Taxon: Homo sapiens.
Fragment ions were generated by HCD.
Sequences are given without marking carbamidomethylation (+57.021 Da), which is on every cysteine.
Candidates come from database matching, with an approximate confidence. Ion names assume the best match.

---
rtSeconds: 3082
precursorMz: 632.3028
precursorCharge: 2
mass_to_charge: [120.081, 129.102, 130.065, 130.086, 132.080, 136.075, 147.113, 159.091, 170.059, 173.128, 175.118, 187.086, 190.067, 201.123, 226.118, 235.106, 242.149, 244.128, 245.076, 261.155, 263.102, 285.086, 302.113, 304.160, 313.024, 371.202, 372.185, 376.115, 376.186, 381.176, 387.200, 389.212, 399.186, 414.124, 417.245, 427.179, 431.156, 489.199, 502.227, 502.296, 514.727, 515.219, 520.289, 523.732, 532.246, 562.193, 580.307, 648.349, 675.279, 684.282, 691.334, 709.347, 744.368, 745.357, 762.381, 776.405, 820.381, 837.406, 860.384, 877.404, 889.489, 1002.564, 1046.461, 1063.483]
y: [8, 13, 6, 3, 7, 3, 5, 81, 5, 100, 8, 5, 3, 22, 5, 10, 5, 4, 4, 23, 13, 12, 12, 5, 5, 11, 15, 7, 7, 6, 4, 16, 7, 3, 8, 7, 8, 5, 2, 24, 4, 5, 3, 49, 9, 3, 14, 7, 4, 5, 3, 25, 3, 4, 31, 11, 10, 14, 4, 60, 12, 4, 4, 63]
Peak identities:
m/z 147.113: y1 +K
m/z 261.155: y2 +N
m/z 389.212: y3 +Q
m/z 502.296: y4 +L
m/z 762.381: y6 +EM
m/z 877.404: y7 +D
m/z 1063.483: y8 +W
m/z 532.246: y8++
m/z 201.123: b2 +SL
m/z 387.200: b3 +W
m/z 502.227: b4 +D
m/z 129.102: y1-H2O
m/z 130.086: y1-NH3
m/z 244.128: y2-NH3
m/z 371.202: y3-H2O
m/z 372.185: y3-NH3
m/z 744.368: y6-H2O
m/z 745.357: y6-NH3
m/z 860.384: y7-NH3
m/z 1046.461: y8-NH3
m/z 523.732: y8-NH3++
m/z 173.128: a2
m/z 242.149: LQ internal
m/z 245.076: DE internal
m/z 302.113: WD internal
m/z 376.115: DEM internal
m/z 431.156: WDE internal
m/z 489.199: DEML internal
m/z 562.193: WDEM internal
m/z 159.091: immonium W
Matches: {"SLWDEMLQNK": "99%"}
Formula: C55H86N14O18S
Theoretical neutral mass: 1262.5965 Da
Matched intensity: 70%
Bond coverage: 7 of 9
Protein's organism: Homo sapiens
Observed mass: 1262.591 Da